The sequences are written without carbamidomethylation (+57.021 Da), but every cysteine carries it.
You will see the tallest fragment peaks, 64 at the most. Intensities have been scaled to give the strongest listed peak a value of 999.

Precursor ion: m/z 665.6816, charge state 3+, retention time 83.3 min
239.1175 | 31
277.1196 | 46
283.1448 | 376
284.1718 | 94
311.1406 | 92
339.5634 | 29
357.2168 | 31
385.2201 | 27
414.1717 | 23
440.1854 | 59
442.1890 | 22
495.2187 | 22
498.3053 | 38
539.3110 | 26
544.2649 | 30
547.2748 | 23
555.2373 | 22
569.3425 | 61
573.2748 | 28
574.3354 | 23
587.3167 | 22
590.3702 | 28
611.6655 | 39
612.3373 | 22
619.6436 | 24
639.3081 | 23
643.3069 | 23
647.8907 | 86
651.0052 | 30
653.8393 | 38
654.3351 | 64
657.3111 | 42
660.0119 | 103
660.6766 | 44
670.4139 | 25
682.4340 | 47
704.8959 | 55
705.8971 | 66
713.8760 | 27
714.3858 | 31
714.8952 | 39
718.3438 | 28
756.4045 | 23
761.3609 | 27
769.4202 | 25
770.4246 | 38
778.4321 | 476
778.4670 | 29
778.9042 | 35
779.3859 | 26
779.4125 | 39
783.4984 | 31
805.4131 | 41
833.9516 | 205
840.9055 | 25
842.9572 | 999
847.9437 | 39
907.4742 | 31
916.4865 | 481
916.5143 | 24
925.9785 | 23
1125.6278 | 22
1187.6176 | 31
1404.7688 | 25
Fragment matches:
277.1196: int(FE)
283.1448: a2
284.1718: y2
311.1406: b2
385.2201: y3
440.1854: b3
498.3053: y4
569.3425: y5
590.3702: y10++
657.3111: b10++
660.0119: precursor-NH3+++
682.4340: y6
704.8959: y12++
769.4202: y13-H2O++
778.4321: y13++
778.4670: y7-NH3
833.9516: y14-H2O++
842.9572: y14++
907.4742: y15-H2O++
916.4865: y15++
Rank 1: YFEFDNIRDILALTHK
Est. probability: 0.99
Share of listed intensity explained: 70% | Backbone bonds with an ion: 10 of 15 | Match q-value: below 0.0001 | Precursor neutral mass: 1994.023 Da | Residues whose order the peaks leave open: D5-N6, I7-I10, H15-K16

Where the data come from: Source species: Adineta vaga. Conditions of this sample: material: whole animal soluble protein extract. enzyme=trypsin. Mass spectrometer used: timsTOF Pro.